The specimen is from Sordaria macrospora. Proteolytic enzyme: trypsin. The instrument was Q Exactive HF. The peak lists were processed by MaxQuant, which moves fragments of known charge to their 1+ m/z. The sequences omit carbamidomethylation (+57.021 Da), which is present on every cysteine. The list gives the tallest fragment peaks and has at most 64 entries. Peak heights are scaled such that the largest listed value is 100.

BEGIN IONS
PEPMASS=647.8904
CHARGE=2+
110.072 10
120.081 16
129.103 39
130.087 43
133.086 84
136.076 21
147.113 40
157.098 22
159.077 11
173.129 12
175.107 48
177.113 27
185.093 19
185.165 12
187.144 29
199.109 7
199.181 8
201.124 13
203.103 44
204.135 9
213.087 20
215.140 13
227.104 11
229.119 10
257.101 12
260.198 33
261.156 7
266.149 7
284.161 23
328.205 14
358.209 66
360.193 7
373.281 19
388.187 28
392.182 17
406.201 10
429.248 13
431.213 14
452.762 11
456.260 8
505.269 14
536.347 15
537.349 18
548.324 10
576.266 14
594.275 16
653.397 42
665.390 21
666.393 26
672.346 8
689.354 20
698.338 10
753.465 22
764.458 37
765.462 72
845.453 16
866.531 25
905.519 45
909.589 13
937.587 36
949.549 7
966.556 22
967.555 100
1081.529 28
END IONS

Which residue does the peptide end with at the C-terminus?
Lysine (K).

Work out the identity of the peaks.
ion	m/z
y1 +K	147.113
y2 +G	204.135
y3 +G	261.156
y4 +P	358.209
y5 +A	429.248
b4	456.260
b7 +VVV	753.465
b9 +IA	937.587
y1-H2O	129.103
y1-NH3	130.087
a9	909.589

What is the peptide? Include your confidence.
RLADVVVIAPGGK, probability 0.99

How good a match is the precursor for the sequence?
Using the theoretical m/z of 647.8957, one obtains an error of -8.2 ppm.